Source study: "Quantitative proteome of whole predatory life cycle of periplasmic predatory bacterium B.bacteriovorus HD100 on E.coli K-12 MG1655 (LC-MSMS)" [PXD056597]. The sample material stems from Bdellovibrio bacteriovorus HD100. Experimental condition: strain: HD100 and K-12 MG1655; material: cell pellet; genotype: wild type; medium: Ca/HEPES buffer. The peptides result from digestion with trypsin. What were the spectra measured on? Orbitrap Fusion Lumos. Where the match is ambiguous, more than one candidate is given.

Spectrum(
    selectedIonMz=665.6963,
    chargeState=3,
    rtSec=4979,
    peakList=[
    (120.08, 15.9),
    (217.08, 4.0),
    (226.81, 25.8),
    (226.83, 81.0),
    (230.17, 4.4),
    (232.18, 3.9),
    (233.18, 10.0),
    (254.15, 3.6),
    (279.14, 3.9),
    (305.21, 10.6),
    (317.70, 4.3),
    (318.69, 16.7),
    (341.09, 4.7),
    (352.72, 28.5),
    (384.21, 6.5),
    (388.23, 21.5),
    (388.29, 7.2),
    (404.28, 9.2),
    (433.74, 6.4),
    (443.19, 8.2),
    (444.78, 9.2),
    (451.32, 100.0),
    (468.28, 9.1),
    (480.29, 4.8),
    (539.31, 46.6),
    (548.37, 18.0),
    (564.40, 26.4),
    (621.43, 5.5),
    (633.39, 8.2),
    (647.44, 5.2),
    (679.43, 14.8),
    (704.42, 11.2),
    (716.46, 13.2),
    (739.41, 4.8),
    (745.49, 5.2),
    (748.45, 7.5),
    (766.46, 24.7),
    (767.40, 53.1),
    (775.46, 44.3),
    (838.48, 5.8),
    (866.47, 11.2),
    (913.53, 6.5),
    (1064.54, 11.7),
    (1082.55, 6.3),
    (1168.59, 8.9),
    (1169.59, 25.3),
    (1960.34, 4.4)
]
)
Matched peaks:
y1: 451.32
y2: 564.40
y3: 679.43
y4: 766.46
y5: 913.53
b1: 468.28
b2: 539.31
b4: 767.40
b5: 866.47
b7: 1082.55
y4-H2O: 748.45
b7-H2O: 1064.54
a4: 739.41
a5: 838.48
int DT: 217.08
int PMVD: 443.19
Imm-F: 120.08
cleaved tag: 305.21
Leading candidate: [TMTpro]-YAPMVDTFSDLK[TMTpro] (confidence 99%)
Modifications: a TMTpro tag on the N-terminus and a TMTpro tag on K12 | Chemical formula: C79[13C]14H145N15[15N]4O26S | Precursor mass error: -0.5 ppm | Bond coverage: 9 of 11 | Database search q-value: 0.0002 | Taxon: Bdellovibrio bacteriovorus | Order not shown by the fragments: P3-M4, D6-T7